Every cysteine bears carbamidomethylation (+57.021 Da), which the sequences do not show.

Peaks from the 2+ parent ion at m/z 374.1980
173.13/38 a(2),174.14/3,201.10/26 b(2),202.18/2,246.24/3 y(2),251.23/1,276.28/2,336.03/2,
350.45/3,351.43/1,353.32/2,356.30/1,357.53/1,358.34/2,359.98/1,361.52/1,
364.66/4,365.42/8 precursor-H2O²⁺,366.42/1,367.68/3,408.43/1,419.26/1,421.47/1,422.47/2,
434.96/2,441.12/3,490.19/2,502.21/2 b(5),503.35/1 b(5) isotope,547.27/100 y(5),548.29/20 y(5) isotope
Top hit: SLGDEVK
Estimated probability: 90%
Modifications: none
Chemical formula: C31H54N8O13
Monoisotopic mass: 746.3810 Da
Backbone bonds with an ion: 2 of 6
Neutral mass: 746.381 Da

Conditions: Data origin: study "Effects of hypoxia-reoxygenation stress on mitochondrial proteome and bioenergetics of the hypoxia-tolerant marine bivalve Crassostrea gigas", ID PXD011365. Source organism: Magallana gigas. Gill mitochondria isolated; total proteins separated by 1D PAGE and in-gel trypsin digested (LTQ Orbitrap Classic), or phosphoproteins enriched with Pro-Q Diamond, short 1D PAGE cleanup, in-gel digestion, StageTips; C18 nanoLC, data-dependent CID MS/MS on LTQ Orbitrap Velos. Sample details: material: gill mitochondria; extract: phosphoprotein-enriched mitochondrial proteins. Proteins were cut into peptides with trypsin. MS2 resolution: low (0.5 m/z tolerance).